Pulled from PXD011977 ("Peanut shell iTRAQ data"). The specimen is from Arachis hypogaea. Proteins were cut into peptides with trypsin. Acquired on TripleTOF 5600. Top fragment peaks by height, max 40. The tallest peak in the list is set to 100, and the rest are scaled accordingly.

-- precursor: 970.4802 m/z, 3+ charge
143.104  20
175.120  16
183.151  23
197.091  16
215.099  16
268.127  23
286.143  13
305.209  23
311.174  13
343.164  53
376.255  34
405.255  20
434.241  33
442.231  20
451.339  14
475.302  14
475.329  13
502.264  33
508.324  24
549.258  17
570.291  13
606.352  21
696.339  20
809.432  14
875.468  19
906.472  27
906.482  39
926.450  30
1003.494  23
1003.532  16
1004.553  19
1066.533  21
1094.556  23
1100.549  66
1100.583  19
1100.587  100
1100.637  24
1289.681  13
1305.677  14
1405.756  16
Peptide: [Acetyl]-ATAGVQEARPAPLTSTSEPPPLFDGTTR
Probability correct: 99%
Runners-up: none close
Modifications: acetylation on the N-terminus | Precursor mass error: -13.0 ppm | Explained intensity: 42% | Measured neutral mass: 2908.419 Da
Annotation: 175.12 [y1] | 197.09 [b2-H2O] | 215.10 [b2] | 268.13 [b3-H2O] | 286.14 [b3] | 343.16 [b4] | 405.26 [internal-PPPL] | 434.24 [y4] | 442.23 [b5] | 502.26 [y9++] | 549.26 [y5] | 570.29 [b6] | 696.34 [y6] | 809.43 [y7] | 906.47 [y8] | 1003.53 [y9] | 1094.56 [b11] | 1100.58 [y10] | 1405.76 [b14]